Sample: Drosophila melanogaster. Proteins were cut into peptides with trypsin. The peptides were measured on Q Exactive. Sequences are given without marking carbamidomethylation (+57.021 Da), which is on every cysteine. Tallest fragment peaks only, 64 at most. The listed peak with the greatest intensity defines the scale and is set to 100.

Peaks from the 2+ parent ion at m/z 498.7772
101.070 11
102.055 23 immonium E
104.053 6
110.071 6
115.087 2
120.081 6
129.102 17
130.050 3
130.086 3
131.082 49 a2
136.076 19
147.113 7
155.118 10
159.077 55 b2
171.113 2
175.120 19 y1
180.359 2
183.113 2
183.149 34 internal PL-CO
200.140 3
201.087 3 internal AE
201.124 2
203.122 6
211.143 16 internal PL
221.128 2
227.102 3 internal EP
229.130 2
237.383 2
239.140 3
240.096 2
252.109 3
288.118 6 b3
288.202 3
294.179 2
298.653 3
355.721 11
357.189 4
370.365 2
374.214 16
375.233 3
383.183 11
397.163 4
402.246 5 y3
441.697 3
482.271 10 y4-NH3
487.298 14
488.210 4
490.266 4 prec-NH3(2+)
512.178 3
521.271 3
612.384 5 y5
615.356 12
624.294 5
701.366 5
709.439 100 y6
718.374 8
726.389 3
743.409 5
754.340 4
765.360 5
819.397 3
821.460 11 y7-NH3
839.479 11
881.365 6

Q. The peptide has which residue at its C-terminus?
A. R, arginine.

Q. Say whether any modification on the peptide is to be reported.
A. No, there is none to report.

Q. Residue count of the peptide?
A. It contains 9 residues.

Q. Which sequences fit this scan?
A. SAEPLPLNR
Estimated confidence: very likely

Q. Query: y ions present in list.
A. y1, y3, y5 and y6.